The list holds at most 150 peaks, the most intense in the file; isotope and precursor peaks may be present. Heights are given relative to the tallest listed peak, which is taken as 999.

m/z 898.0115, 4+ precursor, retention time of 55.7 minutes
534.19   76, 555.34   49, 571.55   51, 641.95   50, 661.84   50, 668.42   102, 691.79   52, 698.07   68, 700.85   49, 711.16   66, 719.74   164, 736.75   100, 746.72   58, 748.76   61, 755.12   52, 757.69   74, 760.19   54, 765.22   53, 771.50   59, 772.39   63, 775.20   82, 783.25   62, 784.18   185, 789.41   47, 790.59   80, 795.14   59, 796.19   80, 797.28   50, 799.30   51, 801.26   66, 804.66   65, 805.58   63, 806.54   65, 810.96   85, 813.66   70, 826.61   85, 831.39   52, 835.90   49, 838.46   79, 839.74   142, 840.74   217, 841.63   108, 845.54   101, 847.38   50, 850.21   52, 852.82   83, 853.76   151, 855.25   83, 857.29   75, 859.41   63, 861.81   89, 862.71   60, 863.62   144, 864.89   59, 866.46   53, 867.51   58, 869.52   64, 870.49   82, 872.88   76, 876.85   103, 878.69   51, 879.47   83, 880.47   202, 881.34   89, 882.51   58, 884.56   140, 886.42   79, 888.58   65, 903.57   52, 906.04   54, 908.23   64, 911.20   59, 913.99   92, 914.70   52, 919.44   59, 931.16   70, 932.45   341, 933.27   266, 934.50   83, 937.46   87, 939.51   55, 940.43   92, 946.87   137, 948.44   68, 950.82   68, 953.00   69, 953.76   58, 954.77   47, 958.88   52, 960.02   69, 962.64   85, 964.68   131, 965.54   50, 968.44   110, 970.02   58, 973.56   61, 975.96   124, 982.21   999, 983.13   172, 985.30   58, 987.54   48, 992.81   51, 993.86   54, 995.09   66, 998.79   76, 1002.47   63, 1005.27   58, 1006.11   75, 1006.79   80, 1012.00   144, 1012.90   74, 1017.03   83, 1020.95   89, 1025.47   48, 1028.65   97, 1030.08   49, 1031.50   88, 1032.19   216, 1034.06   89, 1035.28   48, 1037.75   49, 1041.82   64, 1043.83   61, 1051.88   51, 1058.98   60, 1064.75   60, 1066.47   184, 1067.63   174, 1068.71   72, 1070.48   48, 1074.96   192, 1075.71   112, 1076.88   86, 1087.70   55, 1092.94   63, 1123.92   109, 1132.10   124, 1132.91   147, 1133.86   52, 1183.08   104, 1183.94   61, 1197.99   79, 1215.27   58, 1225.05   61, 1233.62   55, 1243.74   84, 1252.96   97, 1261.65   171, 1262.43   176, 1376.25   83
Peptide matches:
#1 AKEIILGIDLGTTN(deam)SVVAIIENQKPVVLENPN(deam)GK	likely
#2 AKEIILGIDLGTTN(deam)SVVAIIENQKPVVLEN(deam)PNGK	unlikely
#3 AKEIILGIDLGTTNSVVAIIEN(deam)QKPVVLENPN(deam)GK	unlikely
Localization is not certain.
Protein: Chaperone protein DnaK (dnaK, Q4AAR4); Residues: 2-35; Observed mass: 3588.017 Da
Peak annotations for the leading candidate: 555.34 is b5 | 668.42 is b6 | 772.39 is y7 | 838.46 is b8 | 863.62 is b17++ | 932.45 is y17++ | 982.21 is y18++ | 1012.00 is b20++ | 1031.50 is y19++ | 1074.96 is y20++ | 1132.91 is y21++ | 1183.08 is y22++ | 1261.65 is b24++ | 1376.25 is y26++

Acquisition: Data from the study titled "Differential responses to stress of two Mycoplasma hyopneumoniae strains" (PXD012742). Species in the dataset: Mesomycoplasma hyopneumoniae J and Mesomycoplasma hyopneumoniae 7448. The peptides result from digestion with trypsin. Peptides were fragmented with CID and the spectra were recorded on LTQ Orbitrap Elite. Expect fragment mass errors of up to 0.5 m/z.